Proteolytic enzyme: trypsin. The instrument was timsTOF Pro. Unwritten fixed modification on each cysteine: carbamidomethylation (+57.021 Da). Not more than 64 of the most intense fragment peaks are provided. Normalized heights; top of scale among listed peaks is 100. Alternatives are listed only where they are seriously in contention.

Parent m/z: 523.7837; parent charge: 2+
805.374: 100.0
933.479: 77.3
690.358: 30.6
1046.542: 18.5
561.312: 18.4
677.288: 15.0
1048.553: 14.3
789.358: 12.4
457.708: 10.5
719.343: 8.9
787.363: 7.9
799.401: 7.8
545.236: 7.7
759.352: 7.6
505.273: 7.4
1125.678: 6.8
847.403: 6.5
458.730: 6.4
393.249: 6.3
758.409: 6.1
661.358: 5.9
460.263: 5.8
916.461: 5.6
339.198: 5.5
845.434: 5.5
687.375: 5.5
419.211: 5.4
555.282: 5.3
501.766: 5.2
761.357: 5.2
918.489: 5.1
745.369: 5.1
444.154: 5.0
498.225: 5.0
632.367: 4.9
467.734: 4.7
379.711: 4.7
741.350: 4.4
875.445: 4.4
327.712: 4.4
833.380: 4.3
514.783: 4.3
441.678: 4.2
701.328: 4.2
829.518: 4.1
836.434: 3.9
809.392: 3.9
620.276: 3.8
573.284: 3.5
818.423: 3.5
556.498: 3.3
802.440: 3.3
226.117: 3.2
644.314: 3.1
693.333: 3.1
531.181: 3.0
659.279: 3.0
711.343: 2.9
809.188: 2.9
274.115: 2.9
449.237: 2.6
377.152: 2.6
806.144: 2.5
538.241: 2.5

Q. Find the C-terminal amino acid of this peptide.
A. R, that is, arginine.

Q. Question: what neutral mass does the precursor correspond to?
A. 1045.553 Da = 2 × (m/z − 1.00728).

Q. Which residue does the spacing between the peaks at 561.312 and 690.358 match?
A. The distance between the peaks is 129.046, which fits the residue mass of glutamate (E), 129.043.

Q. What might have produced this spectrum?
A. LKDETVWR
Chance of being right: 99%

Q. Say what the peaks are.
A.
- b_3-H2O, 339.198
- y_7-NH3++, 458.730
- y_3, 460.263
- precursor-H2O++, 514.783
- y_4, 561.312
- y_5, 690.358
- y_6-H2O, 787.363
- y_6, 805.374
- y_7-NH3, 916.461
- y_7, 933.479

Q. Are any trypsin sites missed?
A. 1 missed, following K2.

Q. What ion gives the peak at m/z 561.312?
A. At m/z 561.312 the ion is y_4, which denotes the last 4 residues (TVWR), charge 1+.